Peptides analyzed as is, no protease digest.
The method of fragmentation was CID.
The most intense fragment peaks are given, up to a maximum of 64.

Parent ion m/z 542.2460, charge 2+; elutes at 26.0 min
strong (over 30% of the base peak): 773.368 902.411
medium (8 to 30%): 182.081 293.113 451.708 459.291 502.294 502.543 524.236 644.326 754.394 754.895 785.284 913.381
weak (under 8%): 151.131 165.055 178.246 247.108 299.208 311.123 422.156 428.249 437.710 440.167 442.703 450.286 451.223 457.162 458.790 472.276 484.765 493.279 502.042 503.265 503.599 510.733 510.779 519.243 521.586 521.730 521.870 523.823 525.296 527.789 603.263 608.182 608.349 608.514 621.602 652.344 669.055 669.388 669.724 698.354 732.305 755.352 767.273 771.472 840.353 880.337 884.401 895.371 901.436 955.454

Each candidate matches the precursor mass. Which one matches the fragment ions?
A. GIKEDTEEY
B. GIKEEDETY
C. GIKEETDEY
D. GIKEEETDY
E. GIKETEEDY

GIKEDTEEY (A).

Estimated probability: 99%
Assignments: 182.081 [y(1)], 293.113 [y(2)-H2O], 299.208 [b(3)], 311.123 [y(2)], 422.156 [y(3)-H2O], 428.249 [b(4)], 440.167 [y(3)], 442.703 [b(8)-H2O²⁺], 451.708 [b(8)²⁺], 644.326 [b(6)], 755.352 [b(7)-H2O], 767.273 [y(6)-H2O], 773.368 [b(7)], 785.284 [y(6)], 884.401 [b(8)-H2O], 895.371 [y(7)-H2O], 902.411 [b(8)], 913.381 [y(7)]